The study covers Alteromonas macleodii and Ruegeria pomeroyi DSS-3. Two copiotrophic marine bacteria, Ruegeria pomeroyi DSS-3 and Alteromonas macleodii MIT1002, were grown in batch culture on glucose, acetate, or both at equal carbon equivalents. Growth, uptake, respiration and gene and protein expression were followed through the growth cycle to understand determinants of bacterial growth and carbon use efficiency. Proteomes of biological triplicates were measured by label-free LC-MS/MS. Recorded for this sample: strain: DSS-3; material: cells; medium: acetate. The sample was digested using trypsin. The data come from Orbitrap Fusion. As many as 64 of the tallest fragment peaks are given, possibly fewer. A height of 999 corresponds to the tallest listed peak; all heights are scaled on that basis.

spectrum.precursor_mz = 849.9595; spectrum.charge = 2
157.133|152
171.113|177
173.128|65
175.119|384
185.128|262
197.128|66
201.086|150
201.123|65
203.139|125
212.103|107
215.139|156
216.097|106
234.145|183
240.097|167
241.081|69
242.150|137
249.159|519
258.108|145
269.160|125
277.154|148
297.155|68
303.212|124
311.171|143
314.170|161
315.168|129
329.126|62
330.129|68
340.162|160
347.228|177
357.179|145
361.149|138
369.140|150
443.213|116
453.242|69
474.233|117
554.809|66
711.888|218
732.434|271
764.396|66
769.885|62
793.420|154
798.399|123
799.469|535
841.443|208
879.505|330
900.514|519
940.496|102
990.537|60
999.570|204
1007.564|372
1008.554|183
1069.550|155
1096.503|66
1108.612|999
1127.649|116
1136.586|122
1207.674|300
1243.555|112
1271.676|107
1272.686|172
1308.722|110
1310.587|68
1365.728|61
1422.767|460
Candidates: {"LYGGTVTQFSQTIKR": "near certain, 99%"}
Modifications: none; Molecular formula: C76H123N21O23; Calculated mass: 1697.9101 Da; Precursor error: -3.3 ppm; Matched intensity: 47%; Protein's organism: Ruegeria pomeroyi
Fragment assignments:
173.128  internal TV-CO
175.119  y1
197.128  internal TI-H2O
201.123  internal TV
215.139  internal TI
216.097  internal SQ
249.159  a2
277.154  b2
303.212  y2
315.168  internal GGTV
474.233  b5-H2O
554.809  y9^2
711.888  y13^2
732.434  y6
793.420  y14^2
841.443  prec-NH3^2
879.505  y7
990.537  y8-NH3
1007.564  y8
1108.612  y9
1207.674  y10
1308.722  y11
1422.767  y13
Probable co-eluting peptide: IAEEQQVTPNQLLSK (2+, m/z 849.46): b2 185.128, y2 234.145, b3 314.170, y3 347.228, b4 443.213, b7 798.399, y7 799.469, y8 900.514